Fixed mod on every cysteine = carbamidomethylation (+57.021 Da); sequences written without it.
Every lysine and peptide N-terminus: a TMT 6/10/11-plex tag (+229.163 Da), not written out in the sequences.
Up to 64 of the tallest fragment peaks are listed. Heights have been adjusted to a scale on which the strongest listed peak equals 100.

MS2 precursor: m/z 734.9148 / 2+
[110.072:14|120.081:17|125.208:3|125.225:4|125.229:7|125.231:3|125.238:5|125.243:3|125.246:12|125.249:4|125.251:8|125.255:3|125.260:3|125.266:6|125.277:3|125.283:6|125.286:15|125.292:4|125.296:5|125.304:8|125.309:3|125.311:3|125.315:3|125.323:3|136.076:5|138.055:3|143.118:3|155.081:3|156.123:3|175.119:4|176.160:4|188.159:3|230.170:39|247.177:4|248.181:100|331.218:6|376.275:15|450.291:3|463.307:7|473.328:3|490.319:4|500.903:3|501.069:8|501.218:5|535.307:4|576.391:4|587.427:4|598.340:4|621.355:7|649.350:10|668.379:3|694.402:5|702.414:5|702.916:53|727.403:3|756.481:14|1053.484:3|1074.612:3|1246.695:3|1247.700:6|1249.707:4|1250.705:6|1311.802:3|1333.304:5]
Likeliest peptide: TFGNPM[+15.9949]LSK (90%)
Mods: oxidation on M6
Formula: C60[13C]8H111N13[15N]2O18S
Precursor error: -0.7 ppm
Bond coverage: 6 of 8
Measured neutral mass: 1467.815 Da
Residues whose order the peaks leave open: F2-G3, P5-M6
Ion assignments: y1 376.275 | y2 463.307 | y3 576.391 | b1 331.218 | b3 535.307 | b4 649.350 | y5-CH4SO 756.481 | y8-CH4SO 1074.612 | a2 450.291 | a4 621.355 | p-CH4SO++ 702.916 | F immonium 120.081 | whole tag 230.170

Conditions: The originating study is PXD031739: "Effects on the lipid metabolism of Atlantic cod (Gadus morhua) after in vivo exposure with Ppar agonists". Species: Gadus morhua. Recorded for this sample: material: liver. Digestion protease: trypsin. Instrument used: Q Exactive. Fragmentation used: HCD.